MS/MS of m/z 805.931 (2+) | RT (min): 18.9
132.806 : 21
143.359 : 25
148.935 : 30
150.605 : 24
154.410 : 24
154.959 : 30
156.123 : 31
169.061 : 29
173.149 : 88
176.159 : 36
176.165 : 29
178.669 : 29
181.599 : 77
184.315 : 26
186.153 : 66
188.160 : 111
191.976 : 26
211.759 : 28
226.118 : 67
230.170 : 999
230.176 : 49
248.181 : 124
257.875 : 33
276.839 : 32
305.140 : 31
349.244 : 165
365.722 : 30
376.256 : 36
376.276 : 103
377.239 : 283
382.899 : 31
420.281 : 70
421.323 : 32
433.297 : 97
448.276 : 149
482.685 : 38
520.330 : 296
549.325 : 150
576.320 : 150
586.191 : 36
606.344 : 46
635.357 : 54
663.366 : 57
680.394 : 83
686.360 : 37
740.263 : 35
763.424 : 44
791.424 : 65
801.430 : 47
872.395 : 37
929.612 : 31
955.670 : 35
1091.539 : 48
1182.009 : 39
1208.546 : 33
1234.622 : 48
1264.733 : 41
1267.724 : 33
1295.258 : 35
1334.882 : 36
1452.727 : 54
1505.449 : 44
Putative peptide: [TMT6plex]-FATGGQGQDSGK[TMT6plex]
Certainty: 99%
Not ruled out: none
Modifications: a TMT 6/10/11-plex tag on the N-terminus and a TMT 6/10/11-plex tag on K12 | Share of listed intensity explained: 56% | Source protein: Protein HIRA (Hira, A0ABK0LY86) | Position in protein: 74-85 | Taxon: Rattus norvegicus | Residues the ladder does not order: G7-Q8
Peak assignments:
230.170	tag ion
349.244	a1
376.276	y1
377.239	b1
420.281	a2
433.297	y2
448.276	b2
520.330	y3
549.325	b3
606.344	b4
635.357	y4
663.366	b5
791.424	b6
1091.539	b9
1234.622	y11

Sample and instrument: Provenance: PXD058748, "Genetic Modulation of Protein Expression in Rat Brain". The sample was prepared from Rattus norvegicus. For digestion, trypsin was used. Measured on Orbitrap Fusion (HCD).